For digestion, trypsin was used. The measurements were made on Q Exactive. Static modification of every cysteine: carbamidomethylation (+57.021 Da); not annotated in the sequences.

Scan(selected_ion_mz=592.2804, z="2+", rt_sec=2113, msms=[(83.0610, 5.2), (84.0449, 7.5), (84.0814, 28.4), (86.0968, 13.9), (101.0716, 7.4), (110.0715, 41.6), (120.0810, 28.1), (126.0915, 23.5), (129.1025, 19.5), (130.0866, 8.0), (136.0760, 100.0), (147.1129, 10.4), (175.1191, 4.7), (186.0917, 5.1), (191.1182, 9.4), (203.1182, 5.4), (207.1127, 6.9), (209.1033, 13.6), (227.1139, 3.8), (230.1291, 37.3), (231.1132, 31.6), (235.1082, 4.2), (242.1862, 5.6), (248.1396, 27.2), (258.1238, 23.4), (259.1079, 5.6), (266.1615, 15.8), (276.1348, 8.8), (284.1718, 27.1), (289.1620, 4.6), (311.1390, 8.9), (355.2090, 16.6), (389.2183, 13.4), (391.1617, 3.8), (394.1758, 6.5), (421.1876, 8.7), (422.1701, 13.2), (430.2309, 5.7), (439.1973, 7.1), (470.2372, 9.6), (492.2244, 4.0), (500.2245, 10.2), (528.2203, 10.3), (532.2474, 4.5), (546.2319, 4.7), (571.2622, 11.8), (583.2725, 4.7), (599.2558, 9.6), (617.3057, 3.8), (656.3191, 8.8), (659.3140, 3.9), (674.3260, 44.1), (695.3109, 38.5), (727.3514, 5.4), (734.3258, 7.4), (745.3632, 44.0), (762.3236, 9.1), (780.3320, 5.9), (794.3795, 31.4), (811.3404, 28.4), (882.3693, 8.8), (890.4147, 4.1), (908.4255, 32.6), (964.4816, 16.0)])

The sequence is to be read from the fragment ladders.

The precursor's neutral mass is 1182.546 Da, given m/z 592.2804 and charge 2+.

y series (read from the C-terminus; start 19.018, water plus a proton):
y1 147.1129: +128.0951 = K
y2 284.1718: +137.0589 = H
y3 355.2090: +71.0372 = A
y4 470.2372: +115.0282 = D
y5 617.3057: +147.0685 = F
y6 674.3260: +57.0203 = G
y7 745.3632: +71.0372 = A
y8 908.4255: +163.0623 = Y
What is left from the last y ion to MH+: 275.13 = tentatively F + Q, or K + M(+15.99), order unknown

b ions in order from the N-terminus, measured from a proton (1.007):
b2 276.1348: +275.1275 = tentatively F + Q, or K + M(+15.99), order unknown
b3 439.1973: +163.0625 = Y

From these steps alone: <gap 275.1275>YAGFDAHK.

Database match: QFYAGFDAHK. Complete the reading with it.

275.1275: QF, 275.127 by calculation
Peptide mass: 1182.546 Da (calculated).

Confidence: 99%
Labelled peaks: [(147.1129, "y_1+ +K"), (284.1718, "y_2+ +H"), (355.2090, "y_3+ +A"), (470.2372, "y_4+ +D"), (617.3057, "y_5+ +F"), (674.3260, "y_6+ +G"), (745.3632, "y_7+ +A"), (908.4255, "y_8+ +Y"), (276.1348, "b_2+ +QF"), (439.1973, "b_3+ +Y"), (129.1025, "y_1-H2O+"), (130.0866, "y_1-NH3+"), (266.1615, "y_2-H2O+"), (656.3191, "y_6-H2O+"), (727.3514, "y_7-H2O+"), (890.4147, "y_8-H2O+"), (258.1238, "b_2-H2O+"), (259.1079, "b_2-NH3+"), (421.1876, "b_3-H2O+"), (422.1701, "b_3-NH3+"), (492.2244, "b_4-H2O+"), (811.3404, "b_7-H2O+"), (101.0716, "a_1+"), (248.1396, "a_2+"), (583.2725, "precursor-H2O++"), (207.1127, "int(YA-CO)"), (209.1033, "int(AH)"), (235.1082, "int(YA)"), (311.1390, "int(FY)"), (391.1617, "int(AGFD)"), (84.0449, "Imm-Q-NH3"), (84.0814, "Imm-K-NH3"), (110.0715, "Imm-H"), (120.0810, "Imm-F"), (136.0760, "Imm-Y")]